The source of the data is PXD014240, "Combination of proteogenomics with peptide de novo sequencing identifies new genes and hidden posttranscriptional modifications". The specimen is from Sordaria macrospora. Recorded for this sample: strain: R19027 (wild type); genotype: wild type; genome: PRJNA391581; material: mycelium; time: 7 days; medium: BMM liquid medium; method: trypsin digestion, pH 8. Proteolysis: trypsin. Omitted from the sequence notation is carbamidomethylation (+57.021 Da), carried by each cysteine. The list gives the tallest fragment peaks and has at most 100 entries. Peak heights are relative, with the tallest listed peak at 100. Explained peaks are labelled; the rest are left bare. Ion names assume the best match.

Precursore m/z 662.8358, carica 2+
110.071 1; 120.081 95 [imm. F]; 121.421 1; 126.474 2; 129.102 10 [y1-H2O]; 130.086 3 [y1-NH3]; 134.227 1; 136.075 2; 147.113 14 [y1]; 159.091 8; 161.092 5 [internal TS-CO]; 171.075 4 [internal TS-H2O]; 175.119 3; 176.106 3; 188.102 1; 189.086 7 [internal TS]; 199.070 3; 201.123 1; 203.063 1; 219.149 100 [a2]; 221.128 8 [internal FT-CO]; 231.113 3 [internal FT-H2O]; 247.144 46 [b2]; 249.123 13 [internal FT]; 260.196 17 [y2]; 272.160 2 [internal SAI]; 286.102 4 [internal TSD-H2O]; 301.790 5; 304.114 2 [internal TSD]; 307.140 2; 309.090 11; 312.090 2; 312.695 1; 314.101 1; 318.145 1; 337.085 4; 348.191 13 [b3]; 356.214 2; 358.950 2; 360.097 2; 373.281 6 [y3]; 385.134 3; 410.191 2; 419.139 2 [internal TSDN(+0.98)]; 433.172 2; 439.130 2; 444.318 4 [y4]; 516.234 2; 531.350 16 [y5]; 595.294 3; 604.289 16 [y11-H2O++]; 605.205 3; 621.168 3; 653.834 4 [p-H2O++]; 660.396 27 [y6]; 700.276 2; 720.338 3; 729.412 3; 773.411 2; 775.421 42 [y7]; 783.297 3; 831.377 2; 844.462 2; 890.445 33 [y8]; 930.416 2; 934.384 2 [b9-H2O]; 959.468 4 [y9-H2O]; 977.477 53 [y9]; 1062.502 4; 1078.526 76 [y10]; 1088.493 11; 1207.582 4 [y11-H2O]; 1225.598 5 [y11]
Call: VFTSDN(+0.98)ESAILK
Estimated confidence: secure, 99%
Formula: C58H93N13O22
Error: +0.9 ppm
Matched intensity: 85%
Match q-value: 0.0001
Taxon: Sordaria macrospora
Neutral mass: 1323.657 Da
Residues whose order the peaks leave open: none